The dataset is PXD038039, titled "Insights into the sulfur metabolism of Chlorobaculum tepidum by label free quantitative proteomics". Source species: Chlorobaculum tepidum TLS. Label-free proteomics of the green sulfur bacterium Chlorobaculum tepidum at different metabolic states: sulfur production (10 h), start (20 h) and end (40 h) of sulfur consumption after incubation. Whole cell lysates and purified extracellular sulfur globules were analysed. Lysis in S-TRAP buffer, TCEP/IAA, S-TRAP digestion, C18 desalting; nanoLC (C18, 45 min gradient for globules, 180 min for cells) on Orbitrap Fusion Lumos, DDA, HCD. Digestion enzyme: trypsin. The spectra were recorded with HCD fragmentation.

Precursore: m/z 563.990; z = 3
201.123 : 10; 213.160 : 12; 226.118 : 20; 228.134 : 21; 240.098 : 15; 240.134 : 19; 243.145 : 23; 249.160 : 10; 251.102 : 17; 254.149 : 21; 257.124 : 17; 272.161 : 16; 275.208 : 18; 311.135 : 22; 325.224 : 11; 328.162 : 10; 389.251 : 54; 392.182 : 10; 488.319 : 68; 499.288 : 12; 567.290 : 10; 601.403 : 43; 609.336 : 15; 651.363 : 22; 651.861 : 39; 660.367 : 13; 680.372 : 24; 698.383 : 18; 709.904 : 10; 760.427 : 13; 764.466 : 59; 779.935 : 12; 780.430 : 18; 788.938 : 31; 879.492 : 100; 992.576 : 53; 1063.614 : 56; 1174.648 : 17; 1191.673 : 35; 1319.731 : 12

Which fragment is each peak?
| m/z | ion |
|---|---|
| 201.123 | TV internal |
| 213.160 | IV internal |
| 228.134 | VQ internal |
| 243.145 | NK internal |
| 254.149 | b3-H2O |
| 257.124 | QQ internal |
| 272.161 | b3 |
| 275.208 | y2 |
| 328.162 | QQA internal |
| 389.251 | y3 |
| 392.182 | IDY internal |
| 488.319 | y4 |
| 499.288 | b5 |
| 601.403 | y5 |
| 609.336 | b6-H2O |
| 651.363 | y11-H2O 2+ |
| 651.861 | y11-NH3 2+ |
| 660.367 | y11 2+ |
| 680.372 | b7-H2O |
| 698.383 | b7 |
| 709.904 | y12 2+ |
| 760.427 | y13 2+ |
| 764.466 | y6 |
| 779.935 | y14-H2O 2+ |
| 780.430 | y14-NH3 2+ |
| 788.938 | y14 2+ |
| 879.492 | y7 |
| 992.576 | y8 |
| 1063.614 | y9 |
| 1174.648 | y10-NH3 |
| 1191.673 | y10 |
| 1319.731 | y11 |

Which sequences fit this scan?
  IGTVQQAIDYIVNKK: 99%

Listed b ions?
b3, b5 and b7.

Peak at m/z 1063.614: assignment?
The signal at m/z 1063.614 corresponds to y9, namely the last 9 residues (AIDYIVNKK), charge 1+.